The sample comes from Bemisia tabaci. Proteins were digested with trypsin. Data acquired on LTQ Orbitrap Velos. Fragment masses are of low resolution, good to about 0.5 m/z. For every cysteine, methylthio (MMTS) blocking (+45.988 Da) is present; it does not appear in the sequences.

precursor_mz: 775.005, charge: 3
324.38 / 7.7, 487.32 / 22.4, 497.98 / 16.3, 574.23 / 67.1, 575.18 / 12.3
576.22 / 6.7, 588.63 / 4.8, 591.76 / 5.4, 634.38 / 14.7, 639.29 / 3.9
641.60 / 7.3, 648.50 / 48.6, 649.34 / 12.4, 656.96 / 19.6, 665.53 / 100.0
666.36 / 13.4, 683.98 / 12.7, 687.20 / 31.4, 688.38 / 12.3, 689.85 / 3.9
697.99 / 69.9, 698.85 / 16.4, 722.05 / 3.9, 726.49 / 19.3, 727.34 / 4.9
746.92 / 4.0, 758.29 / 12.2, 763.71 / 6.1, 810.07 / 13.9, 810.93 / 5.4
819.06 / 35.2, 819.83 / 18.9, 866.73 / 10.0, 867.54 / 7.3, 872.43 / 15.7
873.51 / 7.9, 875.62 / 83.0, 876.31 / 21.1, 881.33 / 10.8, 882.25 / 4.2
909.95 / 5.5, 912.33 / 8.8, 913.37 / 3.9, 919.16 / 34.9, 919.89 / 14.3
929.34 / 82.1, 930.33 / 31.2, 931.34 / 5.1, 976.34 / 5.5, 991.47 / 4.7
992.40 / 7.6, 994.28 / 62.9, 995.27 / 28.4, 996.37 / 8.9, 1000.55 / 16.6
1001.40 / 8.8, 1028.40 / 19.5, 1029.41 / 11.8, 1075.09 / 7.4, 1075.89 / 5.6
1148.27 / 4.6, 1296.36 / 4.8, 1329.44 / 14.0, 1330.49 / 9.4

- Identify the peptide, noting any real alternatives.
  ERPVCTCLPGFVGNALSYCR, 99%

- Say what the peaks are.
  665.53 → y12++
875.62 → b16++
929.34 → y8
697.99 → b12++
574.23 → y4
994.28 → b8
648.50 → b11++
819.06 → b15++
919.16 → b17++
687.20 → y5
930.33 → y8 isotope
995.27 → b8 isotope
487.32 → y3
1028.40 → y9
726.49 → b13++
1000.55 → b18++
497.98 → b8++
872.43 → y7
1329.44 → y12
810.07 → b15-H2O++
575.18 → y4 isotope
688.38 → y5 isotope
758.29 → y6
1029.41 → y9 isotope
881.33 → b7
1330.49 → y12 isotope
912.33 → y8-NH3 or y16-H2O++
873.51 → y7 isotope
1075.09 → b19++
909.95 → b17-H2O++
976.34 → b8-H2O
991.47 → b18-H2O++
1148.27 → b10
882.25 → b7 isotope
639.29 → b11-H2O++
722.05 → y13++

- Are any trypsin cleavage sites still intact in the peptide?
  None.

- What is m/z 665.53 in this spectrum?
  m/z 665.53 corresponds to y12++, i.e. the last 12 residues (PGFVGNALSYCR), charge 2+.

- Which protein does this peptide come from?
  EGF-like domain-containing protein (BEMITA_LOCUS4861, A0A9P0C472), residues 334 to 353.

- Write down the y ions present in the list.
  y3, y4, y5, y6, y7, y8, y9, y12 and y13.